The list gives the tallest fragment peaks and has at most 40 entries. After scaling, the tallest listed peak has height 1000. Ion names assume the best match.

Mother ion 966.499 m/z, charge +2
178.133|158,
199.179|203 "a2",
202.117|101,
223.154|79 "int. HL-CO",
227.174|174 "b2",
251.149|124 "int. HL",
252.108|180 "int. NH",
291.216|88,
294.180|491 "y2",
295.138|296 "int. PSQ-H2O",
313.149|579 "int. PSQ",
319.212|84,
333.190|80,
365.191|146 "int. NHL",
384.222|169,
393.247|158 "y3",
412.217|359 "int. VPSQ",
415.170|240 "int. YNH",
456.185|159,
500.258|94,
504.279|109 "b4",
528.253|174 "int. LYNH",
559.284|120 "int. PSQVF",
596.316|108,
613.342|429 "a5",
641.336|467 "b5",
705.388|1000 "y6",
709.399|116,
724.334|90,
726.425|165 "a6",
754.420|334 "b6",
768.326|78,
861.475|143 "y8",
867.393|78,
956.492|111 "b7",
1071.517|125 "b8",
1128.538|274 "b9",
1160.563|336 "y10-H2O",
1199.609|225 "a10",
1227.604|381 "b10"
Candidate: ILYNHLW(ox)DGVPSQVFK (90%)
Elemental formula: C92H134N22O24
Backbone bonds with an ion: 10 of 15
Protein's organism: Flavobacterium johnsoniae
Measured neutral mass: 1930.983 Da

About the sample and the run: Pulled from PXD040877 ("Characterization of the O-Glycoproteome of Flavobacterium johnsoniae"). The sample is from Flavobacterium johnsoniae UW101. The sample: strain: UW101; material: soluble fraction; extract: SDS-PAGE gel bands, trypsin digest. The enzyme used for digestion was trypsin. The data come from Orbitrap Fusion Lumos.